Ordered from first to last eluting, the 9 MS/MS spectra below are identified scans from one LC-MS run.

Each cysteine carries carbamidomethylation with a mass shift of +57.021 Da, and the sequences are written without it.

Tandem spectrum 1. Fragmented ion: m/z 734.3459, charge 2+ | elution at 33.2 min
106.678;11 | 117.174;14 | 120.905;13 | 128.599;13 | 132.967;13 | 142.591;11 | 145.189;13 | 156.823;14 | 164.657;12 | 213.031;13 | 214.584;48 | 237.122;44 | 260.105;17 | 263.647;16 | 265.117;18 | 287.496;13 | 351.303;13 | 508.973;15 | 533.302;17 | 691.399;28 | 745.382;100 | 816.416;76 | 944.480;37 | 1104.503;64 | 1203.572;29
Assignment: TYVCQAPDTGVTR (prob. 0.99)
Matched intensity: 61% | Protein's organism: Mus musculus
Annotated peaks: 237.122 -> a2; 260.105 -> VC internal; 265.117 -> b2; 533.302 -> y5; 745.382 -> y7; 816.416 -> y8; 944.480 -> y9; 1104.503 -> y10; 1203.572 -> y11

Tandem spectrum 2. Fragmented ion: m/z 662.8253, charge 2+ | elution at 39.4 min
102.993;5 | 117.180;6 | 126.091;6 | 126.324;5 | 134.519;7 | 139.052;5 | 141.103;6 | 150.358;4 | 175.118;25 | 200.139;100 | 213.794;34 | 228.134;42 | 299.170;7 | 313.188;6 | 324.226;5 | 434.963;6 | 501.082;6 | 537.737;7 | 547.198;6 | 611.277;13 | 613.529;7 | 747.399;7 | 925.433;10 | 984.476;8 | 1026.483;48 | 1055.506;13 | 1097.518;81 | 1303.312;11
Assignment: NIATSGK[Acetyl]FSSDR (prob. 0.90)
Matched intensity: 68%
Annotated peaks: 126.091 -> Imm-K(ac)-NH3; 175.118 -> y1; 200.139 -> a2; 228.134 -> b2; 299.170 -> b3; 611.277 -> y5; 925.433 -> y8; 1026.483 -> y9; 1097.518 -> y10

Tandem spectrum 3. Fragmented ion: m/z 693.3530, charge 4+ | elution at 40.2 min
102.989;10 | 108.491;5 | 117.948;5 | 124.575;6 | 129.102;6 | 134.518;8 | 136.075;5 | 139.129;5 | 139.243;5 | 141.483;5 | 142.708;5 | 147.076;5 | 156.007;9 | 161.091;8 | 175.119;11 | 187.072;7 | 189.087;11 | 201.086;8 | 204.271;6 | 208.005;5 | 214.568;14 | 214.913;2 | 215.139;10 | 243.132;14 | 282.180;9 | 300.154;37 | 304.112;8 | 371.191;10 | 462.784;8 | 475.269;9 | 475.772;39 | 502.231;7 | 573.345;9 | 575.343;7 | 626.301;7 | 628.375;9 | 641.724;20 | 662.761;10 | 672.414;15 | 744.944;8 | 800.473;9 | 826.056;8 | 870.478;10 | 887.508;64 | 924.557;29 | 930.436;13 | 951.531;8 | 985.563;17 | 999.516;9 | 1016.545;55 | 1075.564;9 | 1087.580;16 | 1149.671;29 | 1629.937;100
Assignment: TSDYGQSETATPALAQPQPAKPVERK (prob. 0.90)
Matched intensity: 31%
Annotated peaks: 129.102 -> y1-H2O; 136.075 -> Imm-Y; 161.091 -> a2; 189.087 -> b2; 282.180 -> PAL internal; 304.112 -> b3; 371.191 -> TATP internal; 462.784 -> y8 2+; 575.343 -> y10 2+; 628.375 -> y5; 924.557 -> y8; 1149.671 -> y10; 1629.937 -> y15

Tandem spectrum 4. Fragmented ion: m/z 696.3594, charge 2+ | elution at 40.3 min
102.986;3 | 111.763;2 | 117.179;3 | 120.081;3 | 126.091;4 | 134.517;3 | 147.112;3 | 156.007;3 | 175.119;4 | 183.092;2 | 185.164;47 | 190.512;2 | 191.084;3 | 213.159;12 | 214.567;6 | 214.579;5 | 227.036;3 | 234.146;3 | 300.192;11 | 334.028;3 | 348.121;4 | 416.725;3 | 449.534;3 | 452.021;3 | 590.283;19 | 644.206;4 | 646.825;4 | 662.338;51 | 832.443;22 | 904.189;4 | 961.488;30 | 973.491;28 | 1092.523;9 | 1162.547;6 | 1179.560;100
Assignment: VISMEK[Acetyl]GGNMKR (prob. 0.98)
Matched intensity: 77%
Annotated peaks: 126.091 -> Imm-K(ac)-NH3; 175.119 -> y1; 185.164 -> a2; 213.159 -> b2; 300.192 -> b3; 348.121 -> SME internal; 416.725 -> y7 2+; 590.283 -> y10 2+; 646.825 -> y11 2+; 662.338 -> y6; 832.443 -> y7; 961.488 -> y8; 1092.523 -> y9; 1179.560 -> y10

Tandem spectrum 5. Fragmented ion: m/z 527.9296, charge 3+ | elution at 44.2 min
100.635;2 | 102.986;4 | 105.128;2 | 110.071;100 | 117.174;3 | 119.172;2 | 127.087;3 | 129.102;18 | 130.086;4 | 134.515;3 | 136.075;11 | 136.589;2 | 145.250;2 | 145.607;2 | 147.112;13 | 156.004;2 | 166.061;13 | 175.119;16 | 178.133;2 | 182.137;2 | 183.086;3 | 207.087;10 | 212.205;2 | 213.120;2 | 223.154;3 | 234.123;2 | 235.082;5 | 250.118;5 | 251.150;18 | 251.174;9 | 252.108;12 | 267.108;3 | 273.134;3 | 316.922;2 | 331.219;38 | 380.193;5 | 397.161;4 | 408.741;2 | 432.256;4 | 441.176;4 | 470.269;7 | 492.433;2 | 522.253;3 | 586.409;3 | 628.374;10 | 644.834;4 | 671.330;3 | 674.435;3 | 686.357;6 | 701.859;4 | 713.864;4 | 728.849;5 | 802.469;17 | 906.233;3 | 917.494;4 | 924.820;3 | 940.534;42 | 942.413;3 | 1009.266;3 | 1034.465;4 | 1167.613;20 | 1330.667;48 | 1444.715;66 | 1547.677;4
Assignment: HNYYTSISK[Acetyl]DRR (prob. 0.95)
Matched intensity: 55% | Protein's organism: Mus musculus
Annotated peaks: 110.071 -> Imm-H; 136.075 -> Imm-Y; 175.119 -> y1; 235.082 -> b2-NH3; 252.108 -> b2; 331.219 -> y2; 397.161 -> b3-H2O; 408.741 -> y6 2+; 441.176 -> NYY internal; 522.253 -> precursor-NH3 3+; 686.357 -> y5-NH3; 713.864 -> y11-H2O 2+; 1167.613 -> y9; 1330.667 -> y10; 1444.715 -> y11

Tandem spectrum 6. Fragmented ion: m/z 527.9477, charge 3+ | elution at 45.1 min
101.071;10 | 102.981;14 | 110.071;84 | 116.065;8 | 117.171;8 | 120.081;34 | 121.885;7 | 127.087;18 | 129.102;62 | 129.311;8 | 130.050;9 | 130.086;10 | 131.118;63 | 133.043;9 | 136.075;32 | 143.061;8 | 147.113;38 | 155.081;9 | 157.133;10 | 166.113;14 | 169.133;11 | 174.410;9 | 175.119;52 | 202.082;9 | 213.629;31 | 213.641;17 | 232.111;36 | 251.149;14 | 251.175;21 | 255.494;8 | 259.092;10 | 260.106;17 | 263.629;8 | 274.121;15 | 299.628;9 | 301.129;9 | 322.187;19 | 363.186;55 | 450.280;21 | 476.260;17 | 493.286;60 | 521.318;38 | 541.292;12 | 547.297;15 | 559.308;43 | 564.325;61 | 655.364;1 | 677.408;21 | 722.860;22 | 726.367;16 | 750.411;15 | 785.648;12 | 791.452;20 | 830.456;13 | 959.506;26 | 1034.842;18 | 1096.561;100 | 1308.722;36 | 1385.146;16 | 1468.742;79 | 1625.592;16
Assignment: LCVLHEK[Acetyl]TPVSEK (prob. 0.99)
Matched intensity: 40% | Protein's organism: Bos taurus
Annotated peaks: 110.071 -> Imm-H; 129.102 -> y1-H2O; 130.086 -> y1-NH3; 133.043 -> Imm-C(cam); 147.113 -> y1; 274.121 -> b2; 363.186 -> y3; 541.292 -> y5-H2O; 559.308 -> y5; 726.367 -> y12-NH3 2+; 830.456 -> y7; 959.506 -> y8; 1096.561 -> y9; 1308.722 -> y11; 1468.742 -> y12

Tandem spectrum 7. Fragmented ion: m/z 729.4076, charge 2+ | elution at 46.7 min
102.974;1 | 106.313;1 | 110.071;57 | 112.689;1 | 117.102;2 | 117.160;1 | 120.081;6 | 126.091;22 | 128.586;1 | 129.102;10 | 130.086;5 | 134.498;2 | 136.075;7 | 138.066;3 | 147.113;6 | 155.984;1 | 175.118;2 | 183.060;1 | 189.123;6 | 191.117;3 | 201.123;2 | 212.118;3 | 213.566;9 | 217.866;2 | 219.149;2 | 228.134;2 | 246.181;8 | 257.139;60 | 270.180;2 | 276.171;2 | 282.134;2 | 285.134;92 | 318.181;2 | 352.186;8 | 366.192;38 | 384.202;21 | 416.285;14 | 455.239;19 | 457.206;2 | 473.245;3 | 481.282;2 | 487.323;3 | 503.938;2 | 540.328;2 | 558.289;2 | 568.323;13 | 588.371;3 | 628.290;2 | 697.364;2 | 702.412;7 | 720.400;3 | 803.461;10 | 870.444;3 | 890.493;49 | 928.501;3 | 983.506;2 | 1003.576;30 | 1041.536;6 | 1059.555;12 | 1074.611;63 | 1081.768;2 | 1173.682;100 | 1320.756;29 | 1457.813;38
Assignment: HFVALSTNTAK[Acetyl]VK (prob. 0.99)
Matched intensity: 87%
Annotated peaks: 110.071 -> Imm-H; 120.081 -> Imm-F; 126.091 -> Imm-K(ac)-NH3; 129.102 -> y1-H2O; 130.086 -> y1-NH3; 147.113 -> y1; 201.123 -> LS internal; 246.181 -> y2; 257.139 -> a2; 270.180 -> K[Acetyl]V internal; 285.134 -> b2; 318.181 -> FVA internal; 366.192 -> b3-H2O; 384.202 -> b3; 416.285 -> y3; 455.239 -> b4; 487.323 -> y4; 540.328 -> a5; 568.323 -> b5; 588.371 -> y5; 702.412 -> y6; 720.400 -> precursor-H2O 2+; 803.461 -> y7; 870.444 -> b8; 890.493 -> y8; 1003.576 -> y9; 1074.611 -> y10; 1173.682 -> y11; 1320.756 -> y12; 1457.813 -> precursor

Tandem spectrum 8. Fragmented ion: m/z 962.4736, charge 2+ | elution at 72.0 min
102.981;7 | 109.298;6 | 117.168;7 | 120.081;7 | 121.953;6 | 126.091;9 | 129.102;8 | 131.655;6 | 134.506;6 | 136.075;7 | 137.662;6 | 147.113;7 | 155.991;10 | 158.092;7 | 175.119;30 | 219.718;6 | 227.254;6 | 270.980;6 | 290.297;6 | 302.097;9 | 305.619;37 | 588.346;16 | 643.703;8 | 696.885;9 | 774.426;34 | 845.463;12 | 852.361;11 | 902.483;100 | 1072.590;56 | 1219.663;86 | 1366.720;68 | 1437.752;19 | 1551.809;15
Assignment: DEGANAFFK[Acetyl]GAWSNVLR (prob. 0.90)
Matched intensity: 74% | Protein's organism: Mus musculus
Annotated peaks: 120.081 -> Imm-F; 126.091 -> Imm-K(ac)-NH3; 158.092 -> y1-NH3; 175.119 -> y1; 302.097 -> b3; 588.346 -> y5; 774.426 -> y6; 845.463 -> y7; 902.483 -> y8; 1072.590 -> y9; 1219.663 -> y10; 1366.720 -> y11; 1437.752 -> y12; 1551.809 -> y13

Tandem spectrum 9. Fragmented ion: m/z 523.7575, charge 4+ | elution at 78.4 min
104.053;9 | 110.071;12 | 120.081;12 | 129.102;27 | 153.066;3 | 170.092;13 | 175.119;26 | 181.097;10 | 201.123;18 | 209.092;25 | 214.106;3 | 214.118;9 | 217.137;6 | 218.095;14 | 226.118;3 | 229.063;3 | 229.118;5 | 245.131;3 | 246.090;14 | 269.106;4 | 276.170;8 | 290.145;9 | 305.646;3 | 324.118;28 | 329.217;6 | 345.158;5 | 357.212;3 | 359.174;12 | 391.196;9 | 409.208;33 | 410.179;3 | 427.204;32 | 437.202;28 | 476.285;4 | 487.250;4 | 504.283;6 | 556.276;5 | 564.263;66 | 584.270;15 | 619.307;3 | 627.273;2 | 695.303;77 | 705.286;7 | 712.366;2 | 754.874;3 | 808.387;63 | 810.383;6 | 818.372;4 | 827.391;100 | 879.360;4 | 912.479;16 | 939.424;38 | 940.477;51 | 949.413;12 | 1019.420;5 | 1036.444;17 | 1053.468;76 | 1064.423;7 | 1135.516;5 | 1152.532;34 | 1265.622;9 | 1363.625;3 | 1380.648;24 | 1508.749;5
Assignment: [Gln->pyro-Glu]-QPDLFKDIVNMLMHHDR (prob. 0.99)
Matched intensity: 89%
Annotated peaks: 104.053 -> Imm-M; 110.071 -> Imm-H; 120.081 -> Imm-F; 175.119 -> y1; 181.097 -> a2; 201.123 -> DL-CO internal; 209.092 -> b2; 214.106 -> y3 2+; 214.118 -> VN internal; 217.137 -> ML-CO internal; 218.095 -> NM-CO internal; 229.118 -> DL internal; 245.131 -> ML internal; 246.090 -> NM internal; 269.106 -> MH internal; 276.170 -> FK internal; 290.145 -> y2; 324.118 -> b3; 345.158 -> VNM internal; 357.212 -> KDI internal; 359.174 -> NML internal; 391.196 -> FKD internal; 409.208 -> a4; 410.179 -> y3-NH3; 427.204 -> y3; 437.202 -> b4; 504.283 -> DLFK internal; 556.276 -> a5; 564.263 -> y4; 584.270 -> b5; 695.303 -> y5; 712.366 -> b6; 754.874 -> y12 2+; 808.387 -> y6; 827.391 -> b7; 912.479 -> a8; 939.424 -> y7; 940.477 -> b8; 1036.444 -> y8-NH3; 1053.468 -> y8; 1135.516 -> y9-NH3; 1152.532 -> y9; 1265.622 -> y10; 1363.625 -> y11-NH3; 1380.648 -> y11; 1508.749 -> y12

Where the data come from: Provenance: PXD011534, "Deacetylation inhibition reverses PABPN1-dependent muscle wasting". Derived from Mus musculus. The study asks how reduced PABPN1 levels cause muscle wasting by comparing proteome and acetylome of mouse muscles expressing shRNA against PABPN1 with control muscles. Acetylated peptides were enriched with anti-acetyl-lysine beads and analysed alongside total proteomes. Protease: trypsin. Note that the instrument was Q Exactive.